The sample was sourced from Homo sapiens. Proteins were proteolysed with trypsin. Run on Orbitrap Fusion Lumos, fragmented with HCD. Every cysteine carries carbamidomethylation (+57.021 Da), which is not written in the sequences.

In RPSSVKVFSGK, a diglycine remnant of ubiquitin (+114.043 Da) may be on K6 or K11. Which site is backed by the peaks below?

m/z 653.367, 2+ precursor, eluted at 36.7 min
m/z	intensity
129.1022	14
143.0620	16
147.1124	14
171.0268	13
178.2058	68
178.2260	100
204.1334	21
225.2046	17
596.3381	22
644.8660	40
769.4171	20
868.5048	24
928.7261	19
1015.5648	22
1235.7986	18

Checked against y2 at 204.1334, b7 at 868.5048 and b8 at 1015.5648: K6 fits, no fit for K11. K6 is the site: RPSSVK(gg)VFSGK.

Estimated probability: 99%
Marked peaks: y1-H2O = 129.10 | y1 = 147.11 | y2 = 204.13 | b7 = 868.50 | b8 = 1015.56